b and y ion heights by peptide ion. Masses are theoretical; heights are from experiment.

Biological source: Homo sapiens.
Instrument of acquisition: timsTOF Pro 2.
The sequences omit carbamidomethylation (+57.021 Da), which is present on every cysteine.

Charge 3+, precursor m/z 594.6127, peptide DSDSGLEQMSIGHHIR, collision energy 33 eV
-----
> 288.203[8] = y2
> 318.093[20] = b3
> 405.125[48] = b4
> 425.262[63] = y3
> 462.147[64] = b5
> 562.321[42] = y4
> 604.304[86] = y10^2
> 619.342[52] = y5
> 660.846[100] = y11^2
> 689.356[36] = y12^2
> 704.273[65] = b7
> 732.426[65] = y6
> 732.872[68] = y13^2
> 790.386[84] = y14^2
> 819.458[36] = y7
> 832.332[53] = b8
> 950.499[49] = y8
> 1078.557[22] = y9
> 1207.600[46] = y10
> 1377.706[38] = y12
-----

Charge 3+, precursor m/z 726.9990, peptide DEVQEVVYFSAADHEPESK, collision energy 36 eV
-----
> 245.077[100] = b2
> 363.187[79] = y3
> 460.240[62] = y4
> 472.204[42] = b4
> 535.741[87] = y10^2
> 601.246[87] = b5
> 609.275[78] = y11^2
> 690.807[64] = y12^2
> 700.315[23] = b6
> 726.342[48] = y6
> 740.341[56] = y13^2
> 789.875[56] = y14^2
> 841.369[38] = y7
> 854.397[60] = y15^2
> 918.426[81] = y16^2
> 1070.475[12] = y10
> 1109.515[66] = b9
> 1217.543[48] = y11
> 1380.607[23] = y12
> 1479.675[45] = y13
-----

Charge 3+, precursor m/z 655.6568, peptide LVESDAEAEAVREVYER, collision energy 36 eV
-----
> 342.202[15] = b3
> 429.234[15] = b4
> 467.225[9] = y3
> 475.756[26] = y7^2
> 511.275[15] = y8^2
> 566.293[23] = y4
> 611.315[24] = y10^2
> 615.298[27] = b6
> 675.836[14] = y11^2
> 711.355[33] = y12^2
> 768.868[27] = y13^2
> 812.384[43] = y14^2
> 876.905[100] = y15^2
> 926.440[19] = y16^2
-----

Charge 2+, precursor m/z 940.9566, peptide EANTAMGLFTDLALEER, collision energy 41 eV
-----
> 315.130[53] = b3
> 416.178[44] = b4
> 433.204[71] = y3
> 487.215[61] = b5
> 546.288[69] = y4
> 617.325[60] = y5
> 618.255[100] = b6
> 675.277[47] = b7
> 730.409[52] = y6
> 788.361[79] = b8
> 845.436[55] = y7
> 935.429[44] = b9
> 946.484[43] = y8
> 1093.552[23] = y9
> 1151.504[58] = b11
> 1206.636[28] = y10
> 1263.658[29] = y11
> 1335.625[17] = b13
> 1394.698[19] = y12
-----

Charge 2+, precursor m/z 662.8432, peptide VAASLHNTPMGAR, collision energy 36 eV
-----
> 242.150[100] = b3
> 303.178[38] = y3
> 329.182[69] = b4
> 442.266[54] = b5
> 531.271[18] = y5
> 632.318[42] = y6
> 693.368[34] = b7
> 746.361[33] = y7
> 794.416[30] = b8
> 883.420[36] = y8
> 996.504[51] = y9
> 1083.536[40] = y10
> 1154.573[36] = y11
-----

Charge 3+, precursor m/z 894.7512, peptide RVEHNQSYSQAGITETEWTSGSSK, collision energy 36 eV
-----
> 256.177[44] = b2
> 378.198[39] = y4
> 382.694[58] = b6^2
> 465.230[32] = y5
> 491.727[43] = y9^2
> 507.741[69] = b8^2
> 551.257[30] = b9^2
> 566.278[41] = y6
> 606.773[45] = y11^2
> 615.286[38] = b10^2
> 636.321[30] = b5
> 650.805[100] = b11^2
> 679.316[63] = b12^2
> 691.825[52] = y13^2
> 735.858[38] = b13^2
> 752.357[44] = y7
> 764.380[22] = b6
> 786.382[63] = b14^2
> 850.903[47] = b15^2
> 851.412[50] = b7
> 881.400[33] = y8
> 901.427[31] = b16^2
> 982.448[16] = y9
> 1014.475[23] = b8
> 1058.988[35] = b18^2
> 1101.507[37] = b9
> 1109.512[47] = b19^2
> 1111.490[26] = y10
> 1149.517[25] = y21^2
> 1153.028[27] = b20^2
> 1212.538[21] = y11
> 1225.054[38] = b22^2
> 1300.603[18] = b11
> 1382.643[24] = y13
> 1453.681[17] = y14
-----

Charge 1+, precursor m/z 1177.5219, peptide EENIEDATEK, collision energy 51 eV
-----
> 373.135[97] = b3
> 448.240[65] = y4
> 486.219[100] = b4
> 563.267[98] = y5
> 692.310[91] = y6
> 801.326[95] = b7
> 805.394[20] = y7
> 902.374[69] = b8
> 1031.416[15] = b9
> 1048.479[62] = y9
-----

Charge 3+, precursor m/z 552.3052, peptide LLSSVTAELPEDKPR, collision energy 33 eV
-----
> 371.198[49] = y6^2
> 400.267[35] = y3
> 515.294[14] = y4
> 578.304[100] = y10^2
> 644.336[48] = y5
> 741.389[60] = y6
> 854.473[46] = y7
> 983.516[63] = y8
> 1054.553[23] = y9
> 1155.600[36] = y10
-----

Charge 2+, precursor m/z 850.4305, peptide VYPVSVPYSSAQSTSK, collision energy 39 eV
-----
> 263.139[72] = b2
> 360.192[62] = b3
> 459.260[37] = b4
> 546.292[33] = b5
> 645.361[71] = b6
> 708.352[20] = y7
> 1055.500[100] = y10
> 1154.569[16] = y11
> 1241.601[15] = y12
> 1437.722[26] = y14
-----

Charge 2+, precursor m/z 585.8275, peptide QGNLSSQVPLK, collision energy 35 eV
-----
> 260.197[35] = y2
> 300.130[5] = b3
> 357.250[100] = y3
> 413.214[23] = b4
> 456.318[47] = y4
> 584.377[26] = y5
> 587.278[20] = b6
> 671.409[27] = y6
> 715.337[21] = b7
> 758.441[62] = y7
> 871.525[64] = y8
> 985.568[16] = y9
> 1024.542[12] = b10
> 1042.589[30] = y10
-----

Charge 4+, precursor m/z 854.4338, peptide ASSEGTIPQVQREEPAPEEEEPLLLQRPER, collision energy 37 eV
-----
> 375.151[100] = b4
> 533.220[68] = b6
> 646.304[99] = b7
> 867.955[91] = y14^2
> 952.000[89] = y16^2
-----

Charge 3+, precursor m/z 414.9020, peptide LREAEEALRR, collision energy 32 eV
-----
> 258.174[60] = y4^2
> 322.696[63] = y5^2
> 387.217[69] = y6^2
> 399.235[78] = b3
> 470.272[39] = b4
> 487.257[100] = y8^2
> 599.315[29] = b5
> 644.384[20] = y5
> 728.357[45] = b6
> 799.394[35] = b7
-----

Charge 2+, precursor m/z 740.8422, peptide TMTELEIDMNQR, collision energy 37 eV
-----
> 233.095[66] = b2
> 303.178[15] = y2
> 334.143[49] = b3
> 417.220[35] = y3
> 463.186[45] = b4
> 548.261[29] = y4
> 576.270[50] = b5
> 663.288[79] = y5
> 705.312[39] = b6
> 776.372[76] = y6
> 818.396[35] = b7
> 905.415[100] = y7
> 933.423[21] = b8
> 1018.499[98] = y8
> 1147.541[28] = y9
> 1248.589[37] = y10
> 1379.629[11] = y11
-----

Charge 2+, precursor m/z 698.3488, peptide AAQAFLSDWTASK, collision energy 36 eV
-----
> 271.140[100] = b3
> 794.368[21] = y7
> 907.452[31] = y8
> 1054.520[47] = y9
> 1125.557[20] = y10
-----